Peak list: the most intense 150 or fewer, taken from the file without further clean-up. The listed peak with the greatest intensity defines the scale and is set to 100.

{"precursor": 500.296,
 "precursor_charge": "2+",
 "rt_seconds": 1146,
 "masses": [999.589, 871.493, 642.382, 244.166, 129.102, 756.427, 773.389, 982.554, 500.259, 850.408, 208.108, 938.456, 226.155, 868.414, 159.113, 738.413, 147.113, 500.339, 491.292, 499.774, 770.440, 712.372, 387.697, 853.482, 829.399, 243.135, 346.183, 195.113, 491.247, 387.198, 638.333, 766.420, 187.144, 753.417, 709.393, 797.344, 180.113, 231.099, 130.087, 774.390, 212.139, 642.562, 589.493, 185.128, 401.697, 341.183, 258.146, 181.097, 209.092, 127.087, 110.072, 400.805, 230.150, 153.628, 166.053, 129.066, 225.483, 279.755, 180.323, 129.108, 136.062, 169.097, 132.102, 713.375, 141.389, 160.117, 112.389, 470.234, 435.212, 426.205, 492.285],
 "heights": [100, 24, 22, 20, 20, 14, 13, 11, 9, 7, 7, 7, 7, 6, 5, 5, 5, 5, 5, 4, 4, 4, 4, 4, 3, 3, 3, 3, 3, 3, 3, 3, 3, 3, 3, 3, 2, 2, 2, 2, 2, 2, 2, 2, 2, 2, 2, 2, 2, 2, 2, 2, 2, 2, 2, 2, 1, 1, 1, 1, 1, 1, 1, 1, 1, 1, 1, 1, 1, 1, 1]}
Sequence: KTQPTSLPK
Reliability: confident
Mods: none; Monoisotopic mass: 998.5760 Da; Matched intensity: 60%; Protein match: Microtubule-associated protein 4 (MAP4, P27816); Protein's organism: Homo sapiens
Peaks accounted for: 129.10: y1-H2O, 130.09: y1-NH3, 147.11: y1, 212.14: b2-H2O, 226.16: y2-H2O, 230.15: b2, 244.17: y2, 341.18: b3-NH3, 491.29: precursor-H2O(2+), 642.38: y6, 738.41: b7-H2O, 753.42: y7-NH3, 756.43: b7, 770.44: y7, 853.48: b8, 871.49: y8, 999.59: precursor

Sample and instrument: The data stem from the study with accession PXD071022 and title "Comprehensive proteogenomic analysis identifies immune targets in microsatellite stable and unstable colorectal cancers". The material is from Homo sapiens. Recorded for this sample: material: primary tumor tissue (colon); clinical group: gastrointestinal stromal tumor; extract: HLA class I peptides (W6/32 immunoprecipitation). Proteolytic digestion was not part of the sample preparation. Acquisition instrument: Orbitrap Ascend.